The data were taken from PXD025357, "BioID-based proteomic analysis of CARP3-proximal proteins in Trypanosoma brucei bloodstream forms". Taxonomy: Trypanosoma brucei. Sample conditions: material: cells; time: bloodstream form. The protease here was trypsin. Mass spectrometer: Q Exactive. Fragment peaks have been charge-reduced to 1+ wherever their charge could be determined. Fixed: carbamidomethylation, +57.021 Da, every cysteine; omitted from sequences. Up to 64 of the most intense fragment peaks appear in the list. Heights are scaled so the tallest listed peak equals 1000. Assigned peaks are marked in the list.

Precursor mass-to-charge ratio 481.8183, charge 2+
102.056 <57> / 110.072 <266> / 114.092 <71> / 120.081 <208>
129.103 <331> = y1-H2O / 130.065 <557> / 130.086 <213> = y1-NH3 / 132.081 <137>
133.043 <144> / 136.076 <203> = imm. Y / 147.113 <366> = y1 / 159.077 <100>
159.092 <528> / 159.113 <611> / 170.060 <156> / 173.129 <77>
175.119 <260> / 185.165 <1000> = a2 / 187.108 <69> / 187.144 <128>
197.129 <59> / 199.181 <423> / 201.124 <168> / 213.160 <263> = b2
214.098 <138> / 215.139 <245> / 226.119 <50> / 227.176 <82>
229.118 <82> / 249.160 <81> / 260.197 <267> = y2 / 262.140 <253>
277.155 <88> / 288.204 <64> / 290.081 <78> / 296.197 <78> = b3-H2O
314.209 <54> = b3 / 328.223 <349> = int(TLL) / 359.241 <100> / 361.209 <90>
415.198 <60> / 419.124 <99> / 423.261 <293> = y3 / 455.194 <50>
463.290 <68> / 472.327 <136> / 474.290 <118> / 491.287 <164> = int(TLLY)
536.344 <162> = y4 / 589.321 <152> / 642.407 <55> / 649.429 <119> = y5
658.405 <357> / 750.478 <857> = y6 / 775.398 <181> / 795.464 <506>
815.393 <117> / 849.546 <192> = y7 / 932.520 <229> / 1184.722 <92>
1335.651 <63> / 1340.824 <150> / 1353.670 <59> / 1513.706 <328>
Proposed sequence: IVTLLYLK
Chance of being right: 0.99
Mods: none; Theoretical neutral mass: 961.6212 Da; Precursor mass error: +0.9 ppm; Explained intensity: 37%; Cleavages seen: 7 of 7; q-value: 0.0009; Measured neutral mass: 961.622 Da; Order not shown by the fragments: none